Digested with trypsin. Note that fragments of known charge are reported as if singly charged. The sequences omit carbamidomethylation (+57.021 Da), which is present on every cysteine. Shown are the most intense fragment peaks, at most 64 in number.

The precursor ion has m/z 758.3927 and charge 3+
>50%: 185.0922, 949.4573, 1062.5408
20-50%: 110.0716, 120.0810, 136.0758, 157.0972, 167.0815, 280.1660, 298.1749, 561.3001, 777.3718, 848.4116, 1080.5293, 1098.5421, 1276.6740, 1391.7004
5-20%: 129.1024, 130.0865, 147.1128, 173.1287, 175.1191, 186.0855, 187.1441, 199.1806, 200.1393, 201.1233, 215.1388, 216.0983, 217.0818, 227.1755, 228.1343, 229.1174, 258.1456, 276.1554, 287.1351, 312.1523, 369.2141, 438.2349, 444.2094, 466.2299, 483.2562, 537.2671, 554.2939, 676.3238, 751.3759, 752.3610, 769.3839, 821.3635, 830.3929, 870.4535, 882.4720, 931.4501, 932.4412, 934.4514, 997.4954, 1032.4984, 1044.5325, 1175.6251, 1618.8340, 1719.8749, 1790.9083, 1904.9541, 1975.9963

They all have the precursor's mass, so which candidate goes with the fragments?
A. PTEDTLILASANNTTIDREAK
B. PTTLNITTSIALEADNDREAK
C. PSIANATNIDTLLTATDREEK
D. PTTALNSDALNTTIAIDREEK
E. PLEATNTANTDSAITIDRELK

C, which is PSIANATNIDTLLTATDREEK.

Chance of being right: 0.99
Matched peaks:
y1	147.1128
y2	276.1554
y4	561.3001
y5	676.3238
y6	777.3718
y7	848.4116
y8	949.4573
y9	1062.5408
y10	1175.6251
y11	1276.6740
y12	1391.7004
y14	1618.8340
y15	1719.8749
y16	1790.9083
y17	1904.9541
y18	1975.9963
b2	185.0922
b3	298.1749
b4	369.2141
b5	483.2562
b6	554.2939
b8	769.3839
b9	882.4720
b10	997.4954
b11	1098.5421
y1-H2O	129.1024
y1-NH3	130.0865
y2-H2O	258.1456
y7-H2O	830.3929
y8-H2O	931.4501
y9-H2O	1044.5325
b2-H2O	167.0815
b3-H2O	280.1660
b5-NH3	466.2299
b6-NH3	537.2671
b8-H2O	751.3759
b8-NH3	752.3610
b11-H2O	1080.5293
a2	157.0972
int SI-CO	173.1287
int AN	186.0855
int TL-CO	187.1441
int LL-CO	199.1806
int NI-CO	200.1393
int SI	201.1233
int TL	215.1388
int TN	216.0983
int DT	217.0818
int LL	227.1755
int NI	228.1343
int ID	229.1174
int NAT	287.1351
int TNID	444.2094